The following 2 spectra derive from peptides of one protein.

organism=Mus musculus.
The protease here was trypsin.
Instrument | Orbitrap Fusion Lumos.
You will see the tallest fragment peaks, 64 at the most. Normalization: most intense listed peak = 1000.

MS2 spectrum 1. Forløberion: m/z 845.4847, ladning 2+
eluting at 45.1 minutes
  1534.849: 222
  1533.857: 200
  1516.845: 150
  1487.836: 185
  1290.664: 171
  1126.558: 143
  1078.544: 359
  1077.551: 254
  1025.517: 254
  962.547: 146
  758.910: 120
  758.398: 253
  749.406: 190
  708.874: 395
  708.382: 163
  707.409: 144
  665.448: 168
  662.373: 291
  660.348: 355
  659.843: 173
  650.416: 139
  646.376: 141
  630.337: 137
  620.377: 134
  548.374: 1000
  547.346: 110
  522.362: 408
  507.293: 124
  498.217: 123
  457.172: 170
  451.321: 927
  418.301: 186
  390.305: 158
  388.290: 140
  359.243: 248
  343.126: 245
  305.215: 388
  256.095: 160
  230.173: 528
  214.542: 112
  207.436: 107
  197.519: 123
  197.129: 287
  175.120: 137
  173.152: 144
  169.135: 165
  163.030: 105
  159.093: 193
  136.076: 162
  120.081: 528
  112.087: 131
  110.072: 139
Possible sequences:
1. [TMTpro]-LEDSFETLK[TMTpro], 99%
Fragment assignments: 120.081 -> imm(F), 305.215 -> whole tag, 390.305 -> a1, 418.301 -> b1, 451.321 -> y1, 547.346 -> b2, 662.373 -> b3, 665.448 -> y3, 749.406 -> b4, 1025.517 -> b6, 1126.558 -> b7

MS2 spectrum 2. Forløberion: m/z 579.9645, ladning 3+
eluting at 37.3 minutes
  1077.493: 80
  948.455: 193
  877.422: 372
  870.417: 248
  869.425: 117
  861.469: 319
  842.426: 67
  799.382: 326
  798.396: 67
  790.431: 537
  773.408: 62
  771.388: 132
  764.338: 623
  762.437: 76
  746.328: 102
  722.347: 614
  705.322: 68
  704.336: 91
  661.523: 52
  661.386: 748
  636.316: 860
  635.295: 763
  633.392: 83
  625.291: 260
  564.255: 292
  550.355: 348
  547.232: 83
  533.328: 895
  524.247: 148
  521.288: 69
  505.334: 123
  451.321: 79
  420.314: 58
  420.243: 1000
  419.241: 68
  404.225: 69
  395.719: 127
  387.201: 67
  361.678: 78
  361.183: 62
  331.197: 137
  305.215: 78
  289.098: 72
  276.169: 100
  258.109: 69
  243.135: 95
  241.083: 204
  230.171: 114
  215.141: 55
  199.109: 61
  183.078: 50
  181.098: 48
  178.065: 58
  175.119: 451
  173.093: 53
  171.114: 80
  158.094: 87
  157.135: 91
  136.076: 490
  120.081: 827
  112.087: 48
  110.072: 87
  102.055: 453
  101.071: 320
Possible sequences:
1. [TMTpro]-DIQEALEAC[Carbamidomethyl]QTR, 99%
Fragment assignments: 101.071 -> imm(Q), 102.055 -> imm(E), 112.087 -> imm(R-NH3), 158.094 -> y1-NH3, 175.119 -> y1, 215.141 -> int(LE-CO), 243.135 -> int(LE), 258.109 -> int(QE), 276.169 -> y2, 289.098 -> int(C[Carbamidomethyl]Q), 305.215 -> whole tag, 387.201 -> y3-NH3, 404.225 -> y3, 420.243 -> b1, 505.334 -> a2, 533.328 -> b2, 547.232 -> y4-NH3, 564.255 -> y4, 633.392 -> a3, 635.295 -> y5, 661.386 -> b3, 746.328 -> y6-H2O, 762.437 -> a4, 764.338 -> y6, 773.408 -> b4-NH3, 790.431 -> b4, 861.469 -> b5, 877.422 -> y7, 948.455 -> y8, 1077.493 -> y9

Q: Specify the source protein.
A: Transmembrane and coiled-coil domains protein 1 (Tmcc1, Q69ZZ6).

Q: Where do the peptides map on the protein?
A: LEDSFETLK (472-480), DIQEALEACQTR (543-554).

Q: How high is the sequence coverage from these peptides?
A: Sequence coverage: 21/649 residues, 3%.